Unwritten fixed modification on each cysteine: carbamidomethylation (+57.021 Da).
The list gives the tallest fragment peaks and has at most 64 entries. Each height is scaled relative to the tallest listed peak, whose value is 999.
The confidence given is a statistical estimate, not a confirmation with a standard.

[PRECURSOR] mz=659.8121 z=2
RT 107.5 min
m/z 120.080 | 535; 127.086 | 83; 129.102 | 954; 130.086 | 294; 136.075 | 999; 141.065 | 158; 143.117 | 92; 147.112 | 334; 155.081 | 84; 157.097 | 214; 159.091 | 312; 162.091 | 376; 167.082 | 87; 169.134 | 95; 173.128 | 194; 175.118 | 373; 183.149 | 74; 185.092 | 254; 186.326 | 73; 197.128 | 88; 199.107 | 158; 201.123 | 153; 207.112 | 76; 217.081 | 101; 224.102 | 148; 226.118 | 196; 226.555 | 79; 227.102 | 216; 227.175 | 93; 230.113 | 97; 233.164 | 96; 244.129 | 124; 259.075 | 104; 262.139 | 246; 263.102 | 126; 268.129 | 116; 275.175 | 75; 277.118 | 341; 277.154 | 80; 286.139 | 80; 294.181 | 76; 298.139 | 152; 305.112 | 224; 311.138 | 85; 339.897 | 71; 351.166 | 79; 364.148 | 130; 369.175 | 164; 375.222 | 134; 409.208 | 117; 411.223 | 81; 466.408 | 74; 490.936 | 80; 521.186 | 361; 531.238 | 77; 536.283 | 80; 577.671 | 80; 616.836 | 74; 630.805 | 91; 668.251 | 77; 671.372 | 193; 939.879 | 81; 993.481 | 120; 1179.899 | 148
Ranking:
* [Delta:H(2)C(2)]-YDTDFYILDK (probable, 90%)
Modified residues: an acetaldehyde adduct on the N-terminus
Bond coverage: 6 of 9
From protein: Aspartate--tRNA ligase, cytoplasmic (DARS1, P14868)
Stretches of unproven order: Y1-D2, T3-D4, Y6-I7
Annotation: {"immonium F": 120.08, "y1-H2O": 129.10, "y1-NH3": 130.09, "immonium Y": 136.08, "y1": 147.11, "a1": 162.09, "y2-H2O": 244.13, "y2": 262.14, "a2": 277.12, "b2": 305.11, "internal TDF": 364.15, "y3": 375.22, "b4": 521.19, "b5": 668.25}

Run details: Sampled organism(s): Homo sapiens. The study characterises S656, a molecular glue degrader that drives CRL4-dependent degradation of cyclin K, found in a phenotypic screen of primary acute myeloid leukemia specimens. Whole-proteome mass spectrometry compared OCI-AML5 cells treated for 5 hours with 8 µM S656 or DMSO vehicle in biological triplicate. Digestion of the proteins employed trypsin. Fragmentation was carried out by HCD, with Q Exactive HF as the instrument.